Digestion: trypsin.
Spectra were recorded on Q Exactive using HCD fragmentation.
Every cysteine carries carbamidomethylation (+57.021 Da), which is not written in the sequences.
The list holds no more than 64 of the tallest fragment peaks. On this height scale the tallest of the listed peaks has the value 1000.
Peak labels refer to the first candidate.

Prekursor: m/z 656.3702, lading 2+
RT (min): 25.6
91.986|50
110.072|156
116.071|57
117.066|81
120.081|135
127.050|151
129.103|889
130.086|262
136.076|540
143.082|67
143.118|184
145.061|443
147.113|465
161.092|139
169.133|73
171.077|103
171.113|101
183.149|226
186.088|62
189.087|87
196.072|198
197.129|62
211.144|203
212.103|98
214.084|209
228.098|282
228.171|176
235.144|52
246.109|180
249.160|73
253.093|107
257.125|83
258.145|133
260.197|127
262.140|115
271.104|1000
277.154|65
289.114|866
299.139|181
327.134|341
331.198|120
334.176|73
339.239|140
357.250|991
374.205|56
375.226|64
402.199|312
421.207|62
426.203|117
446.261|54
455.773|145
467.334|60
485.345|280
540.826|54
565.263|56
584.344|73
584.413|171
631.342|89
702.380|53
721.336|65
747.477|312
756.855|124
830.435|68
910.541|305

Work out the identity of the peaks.
147.113 -> y1 +K, 260.197 -> y2 +L, 357.250 -> y3 +P, 485.345 -> y4 +K, 584.413 -> y5 +V, 747.477 -> y6 +Y, 910.541 -> y7 +Y, 455.773 -> y7^2+, 540.826 -> y9^2+ +GL, 584.344 -> y10^2+ +S, 145.061 -> b1 +(carb)-T, 289.114 -> b3 +SG, 402.199 -> b4 +L, 565.263 -> b5 +Y, 129.103 -> y1-18, 130.086 -> y1-17, 339.239 -> y3-18, 467.334 -> y4-18, 214.084 -> b2-18, 271.104 -> b3-18, 117.066 -> a1, 374.205 -> a4, 143.118 -> internal GL-28, 171.113 -> internal GL, 183.149 -> internal PL-28, 211.144 -> internal PL, 228.171 -> internal VK, 249.160 -> internal LY-28, 258.145 -> internal SGL, 277.154 -> internal LY, 299.139 -> internal YY-28, 327.134 -> internal YY, 334.176 -> internal GLY, 421.207 -> internal SGLY, 426.203 -> internal YYV, 136.076 -> immonium Y

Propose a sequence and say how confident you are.
1. (carb)-TSGLYYVKPLK | strong, 90%

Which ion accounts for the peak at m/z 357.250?
m/z 357.250 is assigned as y3, that is, the last 3 residues (PLK), charge 1+.

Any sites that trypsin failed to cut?
No, none.

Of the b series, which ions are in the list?
b1, b3, b4 and b5.

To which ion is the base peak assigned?
That's b3-18 at m/z 271.104, in other words the first 3 residues (TSG), charge 1+ after loss of water.